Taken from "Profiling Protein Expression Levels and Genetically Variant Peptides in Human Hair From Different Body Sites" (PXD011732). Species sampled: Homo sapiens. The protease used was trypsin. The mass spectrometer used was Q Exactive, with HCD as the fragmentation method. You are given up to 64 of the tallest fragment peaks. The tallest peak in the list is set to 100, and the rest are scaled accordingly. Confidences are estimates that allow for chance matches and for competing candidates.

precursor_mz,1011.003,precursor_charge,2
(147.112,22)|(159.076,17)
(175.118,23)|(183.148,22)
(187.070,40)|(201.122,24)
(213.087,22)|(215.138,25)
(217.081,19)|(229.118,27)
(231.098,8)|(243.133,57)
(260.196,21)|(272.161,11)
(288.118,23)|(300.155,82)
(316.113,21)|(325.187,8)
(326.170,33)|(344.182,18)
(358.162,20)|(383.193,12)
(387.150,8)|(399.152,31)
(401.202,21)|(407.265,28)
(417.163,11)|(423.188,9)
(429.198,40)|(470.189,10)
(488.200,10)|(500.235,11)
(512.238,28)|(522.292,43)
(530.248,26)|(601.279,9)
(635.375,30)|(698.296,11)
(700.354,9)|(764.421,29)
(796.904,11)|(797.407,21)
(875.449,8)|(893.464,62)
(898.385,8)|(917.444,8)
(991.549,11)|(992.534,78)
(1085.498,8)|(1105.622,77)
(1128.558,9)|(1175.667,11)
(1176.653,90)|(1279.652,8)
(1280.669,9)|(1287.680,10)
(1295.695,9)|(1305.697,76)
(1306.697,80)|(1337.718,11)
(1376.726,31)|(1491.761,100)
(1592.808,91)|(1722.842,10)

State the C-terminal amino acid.
K (lysine).

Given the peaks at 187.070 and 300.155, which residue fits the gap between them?
Gap 113.085: leucine or isoleucine (L/I), residue mass 113.084.

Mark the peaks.
mz,ion
147.112,y1
159.076,a2
187.070,b2
201.122,internal DL-CO
213.087,internal ET-H2O
215.138,internal LE-CO
217.081,internal TN(+0.98)
229.118,internal DL
231.098,internal ET
243.133,internal LE
260.196,y2
272.161,a3
288.118,internal TN(+0.98)A
300.155,b3
316.113,internal N(+0.98)AE
326.170,internal LET-H2O
344.182,internal LET
358.162,internal DLE
387.150,internal N(+0.98)AEA
401.202,a4
407.265,y3
417.163,internal ETN(+0.98)A
429.198,b4
512.238,b5-H2O
522.292,y4
530.248,b5
635.375,y5
698.296,b7-H2O
764.421,y6
796.904,y14++
875.449,y7-H2O
893.464,y7
898.385,b9-H2O
992.534,y8
1105.622,y9
1128.558,b11
1176.653,y10
1287.680,y11-H2O
1305.697,y11
1306.697,y11 M+1
1376.726,y12
1491.761,y13
1592.808,y14

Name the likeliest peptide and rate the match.
ADLETN(+0.98)AEALVQ(+0.98)EIDFLK (99%)

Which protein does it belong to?
Keratin, type II cuticular Hb2 (KRT82, Q9NSB4), residues 237 to 254.

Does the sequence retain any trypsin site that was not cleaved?
No missed cleavages.

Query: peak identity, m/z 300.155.
The m/z 300.155 peak is b3, meaning the first 3 residues (ADL), charge 1+.